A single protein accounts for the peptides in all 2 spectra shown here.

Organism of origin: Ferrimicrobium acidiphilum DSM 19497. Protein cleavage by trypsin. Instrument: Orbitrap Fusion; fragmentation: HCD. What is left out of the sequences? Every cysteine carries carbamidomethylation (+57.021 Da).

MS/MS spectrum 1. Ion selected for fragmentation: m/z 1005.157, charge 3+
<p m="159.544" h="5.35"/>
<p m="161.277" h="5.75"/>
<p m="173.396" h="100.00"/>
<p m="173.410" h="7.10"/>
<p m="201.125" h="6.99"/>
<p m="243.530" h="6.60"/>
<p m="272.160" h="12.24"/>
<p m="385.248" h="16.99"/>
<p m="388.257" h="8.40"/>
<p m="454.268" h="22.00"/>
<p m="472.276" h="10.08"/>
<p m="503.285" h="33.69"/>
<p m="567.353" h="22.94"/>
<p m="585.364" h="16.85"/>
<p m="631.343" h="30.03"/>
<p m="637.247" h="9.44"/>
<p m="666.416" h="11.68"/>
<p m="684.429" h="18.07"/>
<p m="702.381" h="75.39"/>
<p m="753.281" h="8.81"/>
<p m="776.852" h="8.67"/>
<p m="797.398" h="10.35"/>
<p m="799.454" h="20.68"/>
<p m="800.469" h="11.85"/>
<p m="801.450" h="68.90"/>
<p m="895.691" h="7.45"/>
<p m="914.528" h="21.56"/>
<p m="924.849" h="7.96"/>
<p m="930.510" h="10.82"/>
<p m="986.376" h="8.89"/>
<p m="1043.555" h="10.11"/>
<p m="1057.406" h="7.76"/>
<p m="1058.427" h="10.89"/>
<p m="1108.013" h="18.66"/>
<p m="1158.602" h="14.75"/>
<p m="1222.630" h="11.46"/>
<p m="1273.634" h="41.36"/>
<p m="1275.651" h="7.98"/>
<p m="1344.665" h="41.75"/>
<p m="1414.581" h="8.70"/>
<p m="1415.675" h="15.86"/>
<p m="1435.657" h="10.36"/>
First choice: TVALSIVDPSSYSDYAADDEIVAQDLQK (99%)
Ions assigned: b2 (201.125), b3 (272.160), b4 (385.248), y3 (388.257), b5-H2O (454.268), b5 (472.276), y4 (503.285), b6-H2O (567.353), b6 (585.364), y5 (631.343), internal PSSYSD (637.247), b7-H2O (666.416), b7 (684.429), y6 (702.381), b8 (799.454), y7 (801.450), y8 (914.528), y9 (1043.555), y20^2+ (1108.013), y10 (1158.602), y11 (1273.634), y12 (1344.665)

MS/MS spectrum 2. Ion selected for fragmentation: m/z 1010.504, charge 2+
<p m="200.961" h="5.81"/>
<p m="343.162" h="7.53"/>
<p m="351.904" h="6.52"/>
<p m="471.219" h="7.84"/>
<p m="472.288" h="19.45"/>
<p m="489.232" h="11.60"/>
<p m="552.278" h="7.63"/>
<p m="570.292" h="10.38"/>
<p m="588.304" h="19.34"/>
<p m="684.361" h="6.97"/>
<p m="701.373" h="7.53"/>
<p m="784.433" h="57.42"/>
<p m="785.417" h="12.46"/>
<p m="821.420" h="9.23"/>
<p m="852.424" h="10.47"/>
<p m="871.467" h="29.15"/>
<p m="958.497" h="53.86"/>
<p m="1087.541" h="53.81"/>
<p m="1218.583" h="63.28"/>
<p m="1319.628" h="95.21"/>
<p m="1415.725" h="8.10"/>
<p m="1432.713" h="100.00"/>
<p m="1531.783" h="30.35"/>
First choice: TSTAQVLTMESSPTNPISR (99%)
Ions assigned: b4-H2O (343.162), b5-H2O (471.219), y4 (472.288), b5 (489.232), b6-H2O (570.292), b6 (588.304), b7-NH3 (684.361), y7 (784.433), y15-H2O^2+ (821.420), y8 (871.467), y9 (958.497), y10 (1087.541), y11 (1218.583), y12 (1319.628), y13 (1432.713), y14 (1531.783)

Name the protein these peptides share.
Nickel-binding periplasmic protein (nikA, A0A0D8FT76).

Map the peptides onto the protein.
TSTAQVLTMESSPTNPISR (42-60), TVALSIVDPSSYSDYAADDEIVAQDLQK (385-412).

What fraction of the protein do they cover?
covered=47; length=559 residues; coverage=8%